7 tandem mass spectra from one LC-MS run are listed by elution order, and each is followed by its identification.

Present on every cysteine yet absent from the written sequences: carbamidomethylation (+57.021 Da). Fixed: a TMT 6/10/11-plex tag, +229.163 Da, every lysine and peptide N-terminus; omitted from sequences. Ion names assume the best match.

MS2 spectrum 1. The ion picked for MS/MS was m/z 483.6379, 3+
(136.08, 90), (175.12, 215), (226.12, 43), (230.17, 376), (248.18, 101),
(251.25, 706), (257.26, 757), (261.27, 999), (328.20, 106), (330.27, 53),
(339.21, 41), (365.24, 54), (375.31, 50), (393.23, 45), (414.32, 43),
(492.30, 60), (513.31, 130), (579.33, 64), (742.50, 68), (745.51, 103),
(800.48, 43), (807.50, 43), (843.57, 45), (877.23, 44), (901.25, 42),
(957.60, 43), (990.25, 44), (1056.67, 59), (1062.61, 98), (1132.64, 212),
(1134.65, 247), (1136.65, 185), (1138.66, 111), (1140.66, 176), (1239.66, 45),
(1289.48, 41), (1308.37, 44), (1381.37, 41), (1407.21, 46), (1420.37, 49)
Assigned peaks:
mz,ion
136.08,immonium Y
175.12,y1
230.17,intact tag
365.24,a1
393.23,b1
492.30,b2
513.31,y4
579.33,b3
957.60,y6
1056.67,y7
Best candidate: YVSKPQLR
Confidence: 90%
Alternatives: none
Modifications: only the fixed ones | Mass error: +0.1 ppm | Protein: Collagen, type VI, alpha (MGAL_10B022863, A0A8B6H779) | Position in protein: 5823-5830 | Taxon: Mytilus galloprovincialis | Order not fixed by the main ion series: P5-L7

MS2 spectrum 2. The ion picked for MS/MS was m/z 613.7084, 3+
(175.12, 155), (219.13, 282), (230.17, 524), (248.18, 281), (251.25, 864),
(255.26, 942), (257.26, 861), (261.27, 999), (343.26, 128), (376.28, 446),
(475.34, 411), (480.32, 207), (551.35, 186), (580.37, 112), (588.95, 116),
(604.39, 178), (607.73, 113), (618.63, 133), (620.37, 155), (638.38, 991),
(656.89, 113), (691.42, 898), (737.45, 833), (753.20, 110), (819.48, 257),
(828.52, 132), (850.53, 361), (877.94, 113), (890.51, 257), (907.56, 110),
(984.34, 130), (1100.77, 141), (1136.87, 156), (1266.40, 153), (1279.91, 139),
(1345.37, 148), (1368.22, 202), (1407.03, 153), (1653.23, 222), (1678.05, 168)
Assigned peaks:
mz,ion
230.17,intact tag
343.26,b1
376.28,y1
475.34,y2
480.32,b2
551.35,b3
604.39,y3
620.37,b4-H2O
638.38,b4
691.42,y4
737.45,b5
819.48,y5
850.53,b6
890.51,y6
Best candidate: LHASVLVAQSEVK
Confidence: 99%
Alternatives: none
Modifications: only the fixed ones | Mass error: +0.1 ppm | Protein: Outer dynein arm-docking complex subunit 4 (MGAL_10B020476, A0A8B6DRX3) | Position in protein: 460-472 | Taxon: Mytilus galloprovincialis | Order not fixed by the main ion series: none

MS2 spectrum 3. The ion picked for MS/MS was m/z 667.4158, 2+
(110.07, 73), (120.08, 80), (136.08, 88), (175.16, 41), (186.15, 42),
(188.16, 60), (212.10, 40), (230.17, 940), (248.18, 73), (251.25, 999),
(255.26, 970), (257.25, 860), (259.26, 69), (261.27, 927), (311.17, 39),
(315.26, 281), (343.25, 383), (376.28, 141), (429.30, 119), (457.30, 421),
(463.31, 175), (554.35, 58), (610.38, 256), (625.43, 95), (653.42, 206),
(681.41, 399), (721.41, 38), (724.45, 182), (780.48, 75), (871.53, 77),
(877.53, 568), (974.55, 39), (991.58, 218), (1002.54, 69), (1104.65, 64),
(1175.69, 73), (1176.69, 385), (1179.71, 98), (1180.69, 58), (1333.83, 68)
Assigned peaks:
mz,ion
120.08,immonium F
230.17,intact tag
311.17,internal NPV
315.26,a1
343.25,b1
376.28,y1
429.30,a2
457.30,b2
463.31,y2
554.35,b3
610.38,y3
625.43,a4
653.42,b4
681.41,y4
724.45,b5
780.48,y5
871.53,b6
877.53,y6
974.55,y7-NH3
991.58,y7
1333.83,precursor
Best candidate: LNPVAFSK
Confidence: 99%
Alternatives: none
Modifications: only the fixed ones | Mass error: -0.1 ppm | Protein: Dynactin 2 (MGAL_10B003874, A0A8B6GFK9) | Position in protein: 136-143 | Taxon: Mytilus galloprovincialis | Order not fixed by the main ion series: none

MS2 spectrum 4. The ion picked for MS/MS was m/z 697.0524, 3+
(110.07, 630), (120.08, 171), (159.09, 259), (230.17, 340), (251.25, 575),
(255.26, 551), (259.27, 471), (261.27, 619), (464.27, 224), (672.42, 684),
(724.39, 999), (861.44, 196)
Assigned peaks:
mz,ion
110.07,immonium H
159.09,immonium W
230.17,intact tag
464.27,b2
672.42,y4
724.39,b4
861.44,b5
Best candidate: AYPYHWAWLPQAK
Confidence: 90%
Alternatives: none
Modifications: only the fixed ones | Mass error: +0.1 ppm | Protein: Phosphatidylinositol 4-kinase type 2 (MGAL_10B006427, A0A8B6FSX9) | Position in protein: 323-335 | Taxon: Mytilus galloprovincialis | Order not fixed by the main ion series: A1-Y2, P3-Y4, W6-L9, P10-K13

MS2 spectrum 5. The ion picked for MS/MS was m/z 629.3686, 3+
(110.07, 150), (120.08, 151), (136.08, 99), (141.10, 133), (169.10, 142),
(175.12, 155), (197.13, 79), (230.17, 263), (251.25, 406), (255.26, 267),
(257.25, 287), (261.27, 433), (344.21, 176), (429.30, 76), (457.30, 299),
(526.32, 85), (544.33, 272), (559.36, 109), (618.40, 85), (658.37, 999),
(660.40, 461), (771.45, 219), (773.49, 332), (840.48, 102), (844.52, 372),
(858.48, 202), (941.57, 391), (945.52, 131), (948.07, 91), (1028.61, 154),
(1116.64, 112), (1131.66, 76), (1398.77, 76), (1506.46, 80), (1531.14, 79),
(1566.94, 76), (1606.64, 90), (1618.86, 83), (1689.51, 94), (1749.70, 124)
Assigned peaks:
mz,ion
141.10,internal PA-CO
169.10,internal PA
175.12,y1
230.17,intact tag
344.21,b1
429.30,a2
457.30,b2
526.32,b3-H2O
544.33,b3
559.36,y5
658.37,b4
660.40,y6
771.45,b5
773.49,y7
840.48,b6-H2O
844.52,y8
858.48,b6
941.57,y9
945.52,b7
1028.61,y10
Best candidate: NLSNLSSPAITSIALR
Confidence: 99%
Alternatives: none
Modifications: only the fixed ones | Mass error: +0.2 ppm | Order not fixed by the main ion series: S12-L15

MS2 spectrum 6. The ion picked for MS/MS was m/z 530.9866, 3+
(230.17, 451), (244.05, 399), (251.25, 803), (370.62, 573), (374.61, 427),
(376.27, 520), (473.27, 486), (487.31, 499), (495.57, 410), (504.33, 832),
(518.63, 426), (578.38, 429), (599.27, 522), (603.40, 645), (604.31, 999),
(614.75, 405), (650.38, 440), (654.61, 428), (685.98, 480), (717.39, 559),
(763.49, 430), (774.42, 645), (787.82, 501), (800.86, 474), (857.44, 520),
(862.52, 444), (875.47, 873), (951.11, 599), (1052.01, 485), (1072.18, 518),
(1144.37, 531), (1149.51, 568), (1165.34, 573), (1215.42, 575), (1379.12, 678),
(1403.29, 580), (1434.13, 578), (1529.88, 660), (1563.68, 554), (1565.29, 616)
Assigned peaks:
mz,ion
230.17,intact tag
376.27,y1
473.27,b2
487.31,y2-NH3
504.33,y2
603.40,y3
604.31,b3
717.39,b4
774.42,b5
875.47,b6
Best candidate: WGMIGTLVQK
Confidence: 99%
Alternatives: none
Modifications: only the fixed ones | Mass error: +0.7 ppm | Protein: adenylate kinase (MGAL_10B065799, A0A8B6BEU5) | Position in protein: 497-506 | Taxon: Mytilus galloprovincialis | Order not fixed by the main ion series: W1-G2

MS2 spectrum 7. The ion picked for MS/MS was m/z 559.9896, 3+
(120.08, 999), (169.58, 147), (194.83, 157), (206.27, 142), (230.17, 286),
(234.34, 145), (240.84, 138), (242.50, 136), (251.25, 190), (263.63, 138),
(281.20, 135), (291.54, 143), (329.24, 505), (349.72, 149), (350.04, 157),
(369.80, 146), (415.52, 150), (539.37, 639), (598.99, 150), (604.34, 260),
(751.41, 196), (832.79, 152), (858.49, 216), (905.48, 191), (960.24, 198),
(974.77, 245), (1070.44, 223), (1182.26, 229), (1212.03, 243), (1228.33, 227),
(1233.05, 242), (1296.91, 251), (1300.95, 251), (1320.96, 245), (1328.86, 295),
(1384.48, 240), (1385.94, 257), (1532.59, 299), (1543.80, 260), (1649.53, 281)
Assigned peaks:
mz,ion
120.08,immonium F
230.17,intact tag
329.24,b1
539.37,b3
604.34,y5
751.41,y6
905.48,y8
Best candidate: VPLFSGPFTLSQR
Confidence: 90%
Alternatives: none
Modifications: only the fixed ones | Mass error: +1.0 ppm | Protein: Dedicator of cytokinesis protein 1 (MGAL_10B048457, A0A8B6GAC5) | Position in protein: 595-607 | Taxon: Mytilus galloprovincialis | Order not fixed by the main ion series: P2-L3, F4-S5, G6-P7, T9-R13

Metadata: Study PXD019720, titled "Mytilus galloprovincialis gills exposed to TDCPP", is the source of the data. The sample derives from Mytilus galloprovincialis. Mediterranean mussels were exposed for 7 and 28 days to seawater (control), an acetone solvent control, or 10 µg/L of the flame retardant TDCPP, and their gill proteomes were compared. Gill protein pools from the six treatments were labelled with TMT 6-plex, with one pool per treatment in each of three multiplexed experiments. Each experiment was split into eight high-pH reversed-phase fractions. Experimental condition: run type: fraction series; material: gills; mixed conditions: control, solvent control (acetone) and TDCPP 10 µg/L at 7 and 28 days; extract: high pH reversed-phase peptide fraction; fraction: fraction 8. Enzyme: trypsin. Run on LTQ Orbitrap Elite.